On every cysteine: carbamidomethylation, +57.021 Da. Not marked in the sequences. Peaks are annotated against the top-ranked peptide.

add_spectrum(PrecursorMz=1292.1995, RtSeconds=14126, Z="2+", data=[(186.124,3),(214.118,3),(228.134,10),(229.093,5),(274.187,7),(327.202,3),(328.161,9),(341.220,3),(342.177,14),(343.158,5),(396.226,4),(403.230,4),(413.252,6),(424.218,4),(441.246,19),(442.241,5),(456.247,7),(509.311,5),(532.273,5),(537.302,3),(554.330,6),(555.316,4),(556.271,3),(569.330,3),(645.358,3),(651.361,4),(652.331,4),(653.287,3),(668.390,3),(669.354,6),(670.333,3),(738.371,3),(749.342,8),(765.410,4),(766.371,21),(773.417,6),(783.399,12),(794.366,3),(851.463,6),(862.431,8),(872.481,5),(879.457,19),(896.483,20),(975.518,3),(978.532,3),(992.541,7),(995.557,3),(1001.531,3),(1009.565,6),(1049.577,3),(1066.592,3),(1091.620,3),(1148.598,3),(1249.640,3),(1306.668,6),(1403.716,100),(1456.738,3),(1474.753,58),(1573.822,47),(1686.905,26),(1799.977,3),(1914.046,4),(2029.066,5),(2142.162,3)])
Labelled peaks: 186.124 [NV-CO internal]; 214.118 [NV internal]; 228.134 [b2]; 229.093 [NN internal]; 274.187 [y2]; 327.202 [NVI internal]; 328.161 [NNV internal]; 341.220 [NLI internal]; 342.177 [b3]; 403.230 [y3]; 413.252 [a4]; 424.218 [b4-NH3]; 441.246 [b4]; 456.247 [IDNL internal]; 532.273 [y4]; 537.302 [b5-NH3]; 554.330 [b5]; 645.358 [y5]; 652.331 [b6-NH3]; 669.354 [b6]; 766.371 [b7-NH3]; 773.417 [y6]; 783.399 [b7]; 872.481 [y7]; 879.457 [b8-NH3]; 896.483 [b8]; 992.541 [b9-NH3]; 1001.531 [y8]; 1009.565 [b9]; 1091.620 [b10-NH3]; 1148.598 [y9]; 1249.640 [y10]; 1306.668 [y11]; 1403.716 [y12]; 1456.738 [y13-H2O]; 1474.753 [y13]; 1573.822 [y14]; 1686.905 [y15]; 1799.977 [y16]; 1914.046 [y17]; 2029.066 [y18]; 2142.162 [y19]
Suggested sequence: INNVIDNLIVAPGTFEVQIEEVR picked at isotope +1
Certainty: highly likely, 90%
Mods: none | Molecular formula: C115H188N30O37 | Matched intensity: 85% | Measured neutral mass: 2582.384 Da (M+1 peak) | Residues whose order the peaks leave open: I1-N2, V22-R23

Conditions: Sample from Homo sapiens. The digestion used trypsin. The peptide ions were fragmented by HCD.